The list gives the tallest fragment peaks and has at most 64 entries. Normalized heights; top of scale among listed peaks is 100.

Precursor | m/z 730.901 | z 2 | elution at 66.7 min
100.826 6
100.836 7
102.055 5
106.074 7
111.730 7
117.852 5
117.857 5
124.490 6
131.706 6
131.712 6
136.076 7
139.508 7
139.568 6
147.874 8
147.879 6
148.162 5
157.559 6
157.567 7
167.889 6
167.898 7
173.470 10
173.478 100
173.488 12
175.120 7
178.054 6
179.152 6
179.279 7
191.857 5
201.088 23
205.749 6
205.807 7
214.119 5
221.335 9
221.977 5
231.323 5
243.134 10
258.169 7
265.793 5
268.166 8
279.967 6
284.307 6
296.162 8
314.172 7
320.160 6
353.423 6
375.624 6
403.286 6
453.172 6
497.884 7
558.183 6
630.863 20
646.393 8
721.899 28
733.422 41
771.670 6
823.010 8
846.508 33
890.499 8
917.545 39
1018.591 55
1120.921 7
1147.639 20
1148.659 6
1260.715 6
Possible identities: {"EALETALSTIERK": "99%"}
Mods: none; Molecular formula: C62H109N17O23; Monoisotopic mass: 1459.7882 Da; Backbone bonds with an ion: 7 of 12; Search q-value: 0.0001; Protein match: Protein RecA (recA, P62214); Organism: Nitratidesulfovibrio vulgaris; Residues whose order the peaks leave open: E1-A2, T9-K13
Peak identities:
y9	1018.591
y6	733.422
y8	917.545
y7	846.508
p-H2O(2+)	721.899
b2	201.088
y11(2+)	630.863
y10	1147.639
LE internal	243.134
b3-H2O	296.162
y5	646.393
b3	314.172
y11	1260.715
a1	102.055

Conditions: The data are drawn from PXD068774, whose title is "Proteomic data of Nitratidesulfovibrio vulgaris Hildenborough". Species of origin: Nitratidesulfovibrio vulgaris str. Hildenborough. Sample details: strain: Hildenborough DSM 644; material: whole cell pellet; treatment: no sulfamethoxazole; dose: 0 µM; medium: hydrogen, acetate, sulfate; time: day 31, late stationary phase; extract: tryptic digest of crude extract. The peptides come from proteins digested with trypsin. How were the spectra acquired? On Orbitrap Fusion, using HCD.